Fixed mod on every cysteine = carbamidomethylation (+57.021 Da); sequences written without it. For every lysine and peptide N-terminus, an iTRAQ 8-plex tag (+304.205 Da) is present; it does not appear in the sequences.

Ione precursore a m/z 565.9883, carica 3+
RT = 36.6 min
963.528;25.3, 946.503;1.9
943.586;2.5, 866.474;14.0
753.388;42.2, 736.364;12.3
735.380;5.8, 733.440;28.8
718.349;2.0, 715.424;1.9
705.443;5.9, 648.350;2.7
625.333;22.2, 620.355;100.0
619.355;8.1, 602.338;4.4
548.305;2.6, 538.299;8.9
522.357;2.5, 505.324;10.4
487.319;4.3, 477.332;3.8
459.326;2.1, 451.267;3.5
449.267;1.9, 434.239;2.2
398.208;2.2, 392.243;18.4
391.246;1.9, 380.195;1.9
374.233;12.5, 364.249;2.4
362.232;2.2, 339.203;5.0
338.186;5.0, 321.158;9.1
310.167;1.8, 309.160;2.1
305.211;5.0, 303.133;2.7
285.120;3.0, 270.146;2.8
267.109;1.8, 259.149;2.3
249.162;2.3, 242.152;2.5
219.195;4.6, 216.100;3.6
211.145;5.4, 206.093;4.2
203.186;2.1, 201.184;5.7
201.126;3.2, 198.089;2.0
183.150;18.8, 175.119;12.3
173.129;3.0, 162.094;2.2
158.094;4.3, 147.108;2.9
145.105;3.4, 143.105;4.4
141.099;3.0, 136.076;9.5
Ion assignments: 620.355 = b3 | 753.388 = y6 | 733.440 = b4 | 963.528 = y8 | 625.333 = y5 | 183.150 = int(LP-28) | 392.243 = b1 | 866.474 = y7 | 175.119 = y1 | 736.364 = y6-17 | 505.324 = b2 | 136.076 = imm(Y) | 321.158 = y2-17 | 538.299 = y4 | 705.443 = a4 | 735.380 = y6-18 | 211.145 = int(LP) | 305.211 = intact tag | 338.186 = y2 | 339.203 = int(PIQ) | 602.338 = b3-18 | 487.319 = b2-18 | 158.094 = y1-17 | 477.332 = a2 | 216.100 = int(QS) | 451.267 = y3 | 201.126 = int(SL) | 173.129 = int(SL-28) | 285.120 = int(QSS-18) | 303.133 = int(QSS) | 943.586 = b6 | 242.152 = int(IQ) | 364.249 = a1 | 434.239 = y3-17 | 198.089 = int(QS-18) | 946.503 = y8-17 | 715.424 = b4-18
Best candidate: SIDLPIQSSLYR [99%]
Modified residues: only the fixed ones
Mass error: -4.7 ppm
Share of listed intensity explained: 82%
From protein: Heat shock 70 kDa protein 4L (Hspa4l, P48722)

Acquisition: The sample was sourced from Mus musculus. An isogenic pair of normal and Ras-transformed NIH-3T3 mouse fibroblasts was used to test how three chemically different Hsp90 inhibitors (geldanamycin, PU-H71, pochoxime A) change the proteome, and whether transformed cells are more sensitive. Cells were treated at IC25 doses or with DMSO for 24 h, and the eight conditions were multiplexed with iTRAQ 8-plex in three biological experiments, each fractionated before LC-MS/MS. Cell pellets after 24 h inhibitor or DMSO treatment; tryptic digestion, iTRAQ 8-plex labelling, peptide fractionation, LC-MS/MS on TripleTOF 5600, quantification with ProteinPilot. Enzyme used for proteolysis: trypsin. MS instrument: TripleTOF 5600.